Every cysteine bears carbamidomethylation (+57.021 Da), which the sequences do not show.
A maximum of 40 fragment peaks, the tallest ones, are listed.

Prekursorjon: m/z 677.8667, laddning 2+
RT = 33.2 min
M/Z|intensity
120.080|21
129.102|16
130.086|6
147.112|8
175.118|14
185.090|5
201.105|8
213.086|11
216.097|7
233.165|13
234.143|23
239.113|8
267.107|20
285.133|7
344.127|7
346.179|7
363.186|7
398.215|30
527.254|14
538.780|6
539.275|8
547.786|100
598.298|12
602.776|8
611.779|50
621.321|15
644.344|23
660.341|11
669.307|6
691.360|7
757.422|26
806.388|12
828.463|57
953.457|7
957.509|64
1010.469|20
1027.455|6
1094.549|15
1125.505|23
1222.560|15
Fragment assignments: immonium F at 120.080; y1 at 175.118; a2 at 233.165; int. HE-CO at 239.113; int. HE at 267.107; int. FH at 285.133; y3 at 346.179; b3 at 398.215; b4 at 527.254; y10-H2O^2 at 538.780; y10-NH3^2 at 539.275; y10^2 at 547.786; b5 at 598.298; y11^2 at 621.321; y6 at 644.344; y7 at 757.422; y8 at 828.463; y9 at 957.509; y10 at 1094.549
Call: LFHEAINALGNR
Confidence: almost certain
PTMs: none | Bonds covered: 8 of 11 | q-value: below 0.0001 | Organism: Caenorhabditis elegans | Order taken from the database: N7-L9, G10-N11

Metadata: The sample was obtained from Caenorhabditis elegans. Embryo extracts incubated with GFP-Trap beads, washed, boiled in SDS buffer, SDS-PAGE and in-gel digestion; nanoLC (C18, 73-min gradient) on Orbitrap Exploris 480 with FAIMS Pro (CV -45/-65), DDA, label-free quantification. The sample: material: embryos; treatment: heat stress (26 °C); extract: GFP-Trap immunoprecipitation. The digesting enzyme was trypsin. Fragmentation was carried out by HCD, with Orbitrap Exploris 480 as the instrument.